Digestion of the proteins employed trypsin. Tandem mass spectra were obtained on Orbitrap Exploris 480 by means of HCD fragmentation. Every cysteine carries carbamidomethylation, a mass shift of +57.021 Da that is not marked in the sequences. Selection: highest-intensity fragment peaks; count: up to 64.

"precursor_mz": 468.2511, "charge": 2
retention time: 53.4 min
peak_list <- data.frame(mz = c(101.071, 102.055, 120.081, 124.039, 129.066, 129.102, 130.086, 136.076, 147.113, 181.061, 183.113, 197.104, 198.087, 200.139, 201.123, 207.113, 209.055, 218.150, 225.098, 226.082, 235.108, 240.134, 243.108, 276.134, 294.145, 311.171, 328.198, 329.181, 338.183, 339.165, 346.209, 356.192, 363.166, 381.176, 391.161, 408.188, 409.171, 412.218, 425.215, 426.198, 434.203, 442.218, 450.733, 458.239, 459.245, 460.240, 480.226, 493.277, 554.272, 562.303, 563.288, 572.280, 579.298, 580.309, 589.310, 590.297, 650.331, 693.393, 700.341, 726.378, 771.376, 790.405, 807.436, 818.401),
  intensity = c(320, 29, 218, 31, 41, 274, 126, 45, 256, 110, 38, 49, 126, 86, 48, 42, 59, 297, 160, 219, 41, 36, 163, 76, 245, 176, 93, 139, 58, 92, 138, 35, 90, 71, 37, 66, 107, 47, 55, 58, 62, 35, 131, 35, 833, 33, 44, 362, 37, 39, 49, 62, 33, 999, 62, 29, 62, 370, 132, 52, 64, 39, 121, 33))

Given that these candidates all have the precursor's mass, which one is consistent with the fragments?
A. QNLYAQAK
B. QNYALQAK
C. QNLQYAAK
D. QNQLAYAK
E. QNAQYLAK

A

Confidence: 99%
Peak labels: 147.113 y1 +K, 218.150 y2 +A, 346.209 y3 +Q, 580.309 y5 +YA, 693.393 y6 +L, 807.436 y7 +N, 243.108 b2 +QN, 356.192 b3 +L, 590.297 b5 +YA, 129.102 y1-H2O, 130.086 y1-NH3, 200.139 y2-H2O, 201.123 y2-NH3, 329.181 y3-NH3, 563.288 y5-NH3, 790.405 y7-NH3, 225.098 b2-H2O, 226.082 b2-NH3, 338.183 b3-H2O, 339.165 b3-NH3, 572.280 b5-H2O, 700.341 b6-H2O, 771.376 b7-H2O, 101.071 a1, 328.198 a3, 459.245 precursor-H2O++, 207.113 internal-YA-CO, 235.108 internal-YA, 363.166 internal-YAQ, 434.203 internal-YAQA, 136.076 Y immonium